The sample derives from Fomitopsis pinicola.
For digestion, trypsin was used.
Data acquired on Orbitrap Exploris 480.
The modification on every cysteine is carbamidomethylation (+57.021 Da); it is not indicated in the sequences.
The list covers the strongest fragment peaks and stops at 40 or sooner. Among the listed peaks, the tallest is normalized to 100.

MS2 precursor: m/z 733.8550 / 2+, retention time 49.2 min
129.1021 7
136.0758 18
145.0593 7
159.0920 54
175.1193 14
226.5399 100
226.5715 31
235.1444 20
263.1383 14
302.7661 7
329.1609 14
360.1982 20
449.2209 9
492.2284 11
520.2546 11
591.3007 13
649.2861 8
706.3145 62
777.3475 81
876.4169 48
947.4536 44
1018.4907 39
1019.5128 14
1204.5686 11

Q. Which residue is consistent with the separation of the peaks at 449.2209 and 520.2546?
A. A difference of 71.0337 is observed; it matches alanine (A), residue mass 71.0371.

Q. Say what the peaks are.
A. y1 +R at 175.1193, y3 +NA at 360.1982, y6 +SSD at 649.2861, y7 +G at 706.3145, y8 +A at 777.3475, y9 +V at 876.4169, y10 +A at 947.4536, y11 +A at 1018.4907, y12 +W at 1204.5686, b2 +VY at 263.1383, b3 +W at 449.2209, b4 +A at 520.2546, a2 at 235.1444, int(GS) at 145.0593, int(WAA) at 329.1609, imm Y at 136.0758, imm W at 159.0920

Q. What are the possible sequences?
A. VYWAAVAGSSDNAR
Estimated confidence: firm
Other contenders: -

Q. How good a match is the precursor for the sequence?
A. Referenced to the computed m/z of 733.8548, the error is +0.3 ppm.

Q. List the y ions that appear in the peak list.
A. y1, y3, y6, y7, y8, y9, y10, y11 and y12.

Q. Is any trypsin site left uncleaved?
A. Zero.